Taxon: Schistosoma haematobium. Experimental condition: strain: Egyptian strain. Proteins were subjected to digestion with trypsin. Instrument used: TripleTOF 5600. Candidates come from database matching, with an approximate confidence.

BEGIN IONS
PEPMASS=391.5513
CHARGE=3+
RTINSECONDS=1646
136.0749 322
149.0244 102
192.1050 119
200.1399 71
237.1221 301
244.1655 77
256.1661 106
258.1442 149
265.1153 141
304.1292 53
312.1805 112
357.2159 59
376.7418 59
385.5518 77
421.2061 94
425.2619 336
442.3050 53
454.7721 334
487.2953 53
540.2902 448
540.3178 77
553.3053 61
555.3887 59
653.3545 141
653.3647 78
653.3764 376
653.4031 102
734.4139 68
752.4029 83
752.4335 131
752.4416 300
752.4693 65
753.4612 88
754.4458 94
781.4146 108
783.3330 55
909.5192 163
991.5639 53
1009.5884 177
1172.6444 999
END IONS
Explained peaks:
312.1805 → y2+ +HR
425.2619 → y3+ +L
540.2902 → y4+ +D
653.3764 → y5+ +I
752.4416 → y6+ +V
454.7721 → y8++ +GV
1009.5884 → y9+ +T
265.1153 → b2+ +YT
421.2061 → b4+ +GV
991.5639 → y9-H2O+
304.1292 → b3-H2O+
237.1221 → a2+
385.5518 → parent-H2O+++
1172.6444 → parent+
256.1661 → internal GVV
258.1442 → internal TGV
357.2159 → internal TGVV
136.0749 → Y immonium
Top candidate: YTGVVIDLHR
Match probability: 0.99
PTMs: none
Chemical formula: C53H85N15O15
Monoisotopic mass: 1171.6350 Da
Precursor error: -2.5 ppm
Explained intensity: 70%
Bond coverage: 7 of 9
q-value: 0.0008